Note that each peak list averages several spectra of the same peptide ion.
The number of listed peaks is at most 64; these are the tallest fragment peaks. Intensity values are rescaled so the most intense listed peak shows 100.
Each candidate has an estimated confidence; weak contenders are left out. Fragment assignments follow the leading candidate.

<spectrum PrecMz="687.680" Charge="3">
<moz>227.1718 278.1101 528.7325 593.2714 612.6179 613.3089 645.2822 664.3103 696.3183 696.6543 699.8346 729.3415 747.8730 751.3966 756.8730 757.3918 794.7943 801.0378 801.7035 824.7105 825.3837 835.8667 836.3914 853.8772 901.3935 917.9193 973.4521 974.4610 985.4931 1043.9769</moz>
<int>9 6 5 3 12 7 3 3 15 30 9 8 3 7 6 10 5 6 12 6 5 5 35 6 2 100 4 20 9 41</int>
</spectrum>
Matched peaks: 751.3966 = y6; 985.4931 = y8; 699.8346 = y11^2+; 836.3914 = y13^2+; 917.9193 = y14^2+; 974.4610 = y15^2+; 227.1718 = b2
Rank 1: IIYC(+57.02)LFEHSFYTRPSK
Confidence: 0.90
Modifications: carbamidomethylation on C4 | Calculated mass: 2060.0190 Da

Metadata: Sample source (organism): Zea mays. Fragmentation used: CID.